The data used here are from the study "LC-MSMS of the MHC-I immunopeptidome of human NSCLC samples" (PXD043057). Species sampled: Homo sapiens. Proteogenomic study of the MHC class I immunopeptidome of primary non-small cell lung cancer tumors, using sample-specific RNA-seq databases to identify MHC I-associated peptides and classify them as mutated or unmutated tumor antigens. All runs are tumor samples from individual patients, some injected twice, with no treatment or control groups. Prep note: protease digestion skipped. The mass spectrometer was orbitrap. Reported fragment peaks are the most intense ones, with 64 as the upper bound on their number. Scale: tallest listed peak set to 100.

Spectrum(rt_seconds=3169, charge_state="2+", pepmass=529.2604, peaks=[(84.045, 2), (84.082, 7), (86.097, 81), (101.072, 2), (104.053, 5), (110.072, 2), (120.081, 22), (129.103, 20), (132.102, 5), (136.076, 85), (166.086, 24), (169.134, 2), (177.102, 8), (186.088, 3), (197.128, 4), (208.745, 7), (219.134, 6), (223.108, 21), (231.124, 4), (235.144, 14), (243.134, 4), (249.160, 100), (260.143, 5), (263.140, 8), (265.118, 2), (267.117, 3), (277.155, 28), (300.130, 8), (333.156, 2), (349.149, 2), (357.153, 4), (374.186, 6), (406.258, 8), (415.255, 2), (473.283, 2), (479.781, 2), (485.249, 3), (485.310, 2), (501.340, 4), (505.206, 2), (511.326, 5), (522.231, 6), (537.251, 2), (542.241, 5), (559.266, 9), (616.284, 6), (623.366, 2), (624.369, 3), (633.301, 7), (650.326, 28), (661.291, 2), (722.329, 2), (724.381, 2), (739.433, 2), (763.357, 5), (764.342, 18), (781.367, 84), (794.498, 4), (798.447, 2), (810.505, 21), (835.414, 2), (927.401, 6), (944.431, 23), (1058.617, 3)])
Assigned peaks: a2 (249.16), imm Y (136.08), y7 (781.37), imm L/I (86.10), b2 (277.16), y1 (166.09), y8 (944.43), imm F (120.08), y2 (223.11), y7-NH3 (764.34), internal-NGQ (300.13), imm K-NH3 (84.08), b5-NH3 (633.30), y5 (522.23), y8-NH3 (927.40), internal-MKN (374.19), imm M (104.05), internal-MK (260.14), internal-NGQG (357.15), internal-GQ (186.09), y3-H2O (333.16), y5-NH3 (505.21), b7 (835.41), imm Q (101.07), imm Q-NH3 (84.05), internal-YMKN (537.25)
Match: LYMKNGQGF (confident)
Chemical formula: C48H72N12O13S; Calculated monoisotopic mass: 1056.5063 Da; Precursor error: -0.0 ppm; Matched intensity: 72%